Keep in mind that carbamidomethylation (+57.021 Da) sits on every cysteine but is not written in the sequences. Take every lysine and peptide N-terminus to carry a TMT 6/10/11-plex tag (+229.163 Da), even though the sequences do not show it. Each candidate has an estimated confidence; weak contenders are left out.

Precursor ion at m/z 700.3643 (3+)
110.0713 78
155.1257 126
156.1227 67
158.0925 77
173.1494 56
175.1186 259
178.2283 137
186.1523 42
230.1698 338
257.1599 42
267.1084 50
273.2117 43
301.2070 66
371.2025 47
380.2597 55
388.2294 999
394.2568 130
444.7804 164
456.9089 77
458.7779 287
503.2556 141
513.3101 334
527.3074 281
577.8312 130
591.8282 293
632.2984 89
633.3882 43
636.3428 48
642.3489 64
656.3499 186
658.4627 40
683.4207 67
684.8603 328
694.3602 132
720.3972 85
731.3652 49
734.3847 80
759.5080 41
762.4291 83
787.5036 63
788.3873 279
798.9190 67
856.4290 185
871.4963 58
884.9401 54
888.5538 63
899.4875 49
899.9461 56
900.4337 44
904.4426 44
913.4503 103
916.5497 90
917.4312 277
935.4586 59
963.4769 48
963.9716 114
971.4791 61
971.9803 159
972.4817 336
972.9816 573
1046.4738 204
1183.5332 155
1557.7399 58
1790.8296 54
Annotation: 175.12 (y(1) +R), 388.23 (y(4) +GGV), 503.26 (y(5) +D), 632.30 (y(6) +E), 731.37 (y(7) +V), 788.39 (y(8) +G), 917.43 (y(9) +E), 1046.47 (y(10) +E), 1183.53 (y(11) +H), 899.95 (y(14) 2+ +KEE), 301.21 (b(1) +A), 658.46 (b(2) +K), 787.50 (b(3) +E), 394.26 (b(3) 2+), 916.55 (b(4) +E), 458.78 (b(4) 2+), 527.31 (b(5) 2+ +H), 591.83 (b(6) 2+ +E), 656.35 (b(7) 2+ +E), 684.86 (b(8) 2+ +G), 798.92 (b(10) 2+ +VE), 856.43 (b(11) 2+ +D), 884.94 (b(12) 2+ +G), 913.45 (b(13) 2+ +G), 158.09 (y(1)-NH3), 257.16 (y(2)-NH3), 371.20 (y(4)-NH3), 904.44 (b(13)-H2O 2+), 273.21 (a(1)), 759.51 (a(3)), 888.55 (a(4)), 694.36 (prec-H2O 3+), 267.11 (EH internal), 110.07 (immonium H), 230.17 (tag ion)
Interpretation: AKEEHEEGVEDGGVR 0.99
Modifications: only the fixed ones; Chemical formula: C82[13C]8H145N23[15N]2O32; Monoisotopic mass: 2098.0697 Da; Precursor mass error: +0.7 ppm; Bonds covered: 14 of 14; Observed mass: 2098.071 Da; Order taken from the database: none

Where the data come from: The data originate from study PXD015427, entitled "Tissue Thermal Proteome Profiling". Sample from Rattus norvegicus. Digested with trypsin. Mass spectrometer Q Exactive, fragmentation HCD.